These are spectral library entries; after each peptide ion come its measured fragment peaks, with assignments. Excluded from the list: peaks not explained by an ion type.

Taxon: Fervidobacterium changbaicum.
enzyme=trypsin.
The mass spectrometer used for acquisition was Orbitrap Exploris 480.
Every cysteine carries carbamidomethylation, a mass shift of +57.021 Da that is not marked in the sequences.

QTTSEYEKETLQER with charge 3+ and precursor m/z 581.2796
775.395	100 = y6
646.351	87 = y5
136.076	53 = imm Y
903.493	52 = y7
706.337	48 = y11²⁺
575.611	43 = precursor-NH3³⁺
175.120	41 = y1
757.371	40 = y6-H2O
432.219	39 = y3
545.306	38 = y4
756.860	30 = y12²⁺
598.303	28 = y9²⁺
575.273	28 = precursor-H2O³⁺
1032.538	26 = y8
240.135	25 = EK-H2O internal
821.332	24 = b7-H2O
452.248	24 = y7²⁺
529.229	23 = b5-H2O
692.292	20 = b6-H2O
662.821	17 = y10²⁺
293.113	16 = EY internal
212.103	16 = b2-H2O
217.082	15 = SE internal
1195.591	15 = y9
199.072	15 = SE-H2O internal
304.163	13 = y2
653.815	13 = y10-H2O²⁺
516.766	13 = y8²⁺
748.352	13 = y12-NH3²⁺
161.092	12 = TS-CO internal
213.087	12 = b2-NH3
415.193	12 = y3-NH3
258.144	12 = EK internal
265.119	11 = EY-CO internal
189.086	11 = TS internal
807.386	11 = y13²⁺
171.077	10 = TS-H2O internal
747.852	10 = y12-H2O²⁺
158.092	9 = y1-NH3
230.114	8 = b2
530.215	8 = b5-NH3
Confidence in the match: 0.99